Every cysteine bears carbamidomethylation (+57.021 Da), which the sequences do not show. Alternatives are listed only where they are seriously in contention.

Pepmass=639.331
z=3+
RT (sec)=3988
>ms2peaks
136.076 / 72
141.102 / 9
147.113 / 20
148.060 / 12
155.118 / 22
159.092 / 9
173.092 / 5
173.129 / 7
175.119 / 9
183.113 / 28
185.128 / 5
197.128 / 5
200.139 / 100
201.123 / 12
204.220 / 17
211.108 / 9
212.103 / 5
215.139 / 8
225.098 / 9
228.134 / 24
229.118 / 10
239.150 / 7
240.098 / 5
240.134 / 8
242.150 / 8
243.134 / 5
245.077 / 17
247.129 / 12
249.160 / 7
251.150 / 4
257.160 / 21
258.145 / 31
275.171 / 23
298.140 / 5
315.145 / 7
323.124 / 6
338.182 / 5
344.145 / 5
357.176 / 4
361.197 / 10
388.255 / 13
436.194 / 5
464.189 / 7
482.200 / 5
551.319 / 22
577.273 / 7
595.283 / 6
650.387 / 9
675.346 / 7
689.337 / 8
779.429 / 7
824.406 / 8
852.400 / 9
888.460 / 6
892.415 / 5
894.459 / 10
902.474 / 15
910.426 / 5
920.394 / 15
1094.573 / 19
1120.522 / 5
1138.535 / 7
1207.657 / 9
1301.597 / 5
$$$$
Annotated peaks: 147.11: y(1), 275.17: y(2), 388.26: y(3), 551.32: y(4), 650.39: y(5), 779.43: y(6), 894.46: y(7), 1094.57: y(9), 1207.66: y(10), 228.13: b(2), 357.18: b(3), 257.16: y(2)-18, 258.15: y(2)-17, 211.11: b(2)-17, 892.42: b(8)-17, 1120.52: b(10)-17, 200.14: a(2), 173.13: internal LS-28, 183.11: internal LS-18, 201.12: internal LS, 215.14: internal LE-28, 225.10: internal SH, 229.12: internal LD, 242.15: internal IQ, 243.13: internal LE, 245.08: internal DE, 251.15: internal HL, 338.18: internal SHL, 344.15: internal DEV, 482.20: internal EQSH, 136.08: imm Y
Suggested sequence: NLEQSHLSLDEVYIQK
Assignment confidence: very strong
Runners-up: none
Modifications: none
Molecular formula: C84H134N22O29
Matched intensity: 66%
Precursor neutral mass: 1914.971 Da
Residues the ladder does not order: N1-L2, Q4-H6, S8-L9

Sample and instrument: Protease used: trypsin. Data were collected on Q Exactive.